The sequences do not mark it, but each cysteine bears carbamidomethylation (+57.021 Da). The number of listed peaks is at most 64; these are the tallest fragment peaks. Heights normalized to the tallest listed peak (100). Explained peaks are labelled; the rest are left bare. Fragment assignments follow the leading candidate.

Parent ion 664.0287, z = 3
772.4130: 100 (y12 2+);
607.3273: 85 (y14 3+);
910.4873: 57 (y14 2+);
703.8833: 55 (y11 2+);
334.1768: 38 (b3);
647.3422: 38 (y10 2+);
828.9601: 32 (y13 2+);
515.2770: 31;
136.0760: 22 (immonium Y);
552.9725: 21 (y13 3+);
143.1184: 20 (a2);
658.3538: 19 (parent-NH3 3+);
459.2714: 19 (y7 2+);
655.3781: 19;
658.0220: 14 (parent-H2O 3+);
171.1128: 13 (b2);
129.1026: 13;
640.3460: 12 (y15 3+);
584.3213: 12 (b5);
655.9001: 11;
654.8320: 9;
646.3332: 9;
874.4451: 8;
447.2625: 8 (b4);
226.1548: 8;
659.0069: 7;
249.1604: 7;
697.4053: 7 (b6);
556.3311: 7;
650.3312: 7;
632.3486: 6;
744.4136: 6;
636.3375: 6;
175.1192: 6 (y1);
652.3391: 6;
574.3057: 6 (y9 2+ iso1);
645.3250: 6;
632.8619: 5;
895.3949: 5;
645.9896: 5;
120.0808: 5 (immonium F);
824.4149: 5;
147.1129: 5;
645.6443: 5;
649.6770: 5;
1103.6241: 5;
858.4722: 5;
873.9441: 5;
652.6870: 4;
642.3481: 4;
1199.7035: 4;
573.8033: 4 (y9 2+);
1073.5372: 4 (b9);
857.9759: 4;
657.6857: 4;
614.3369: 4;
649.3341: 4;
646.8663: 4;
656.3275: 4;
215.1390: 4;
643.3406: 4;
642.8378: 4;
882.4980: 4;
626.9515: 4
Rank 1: AVYLHLFNDCLLLSRR (confidence 99%)
Share of listed intensity explained: 69%; Residues whose order the peaks leave open: N8-D9, C10-R15

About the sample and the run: Experimental condition: run type: standard. MS/MS fragmentation: HCD. The sample consists of synthetic peptides.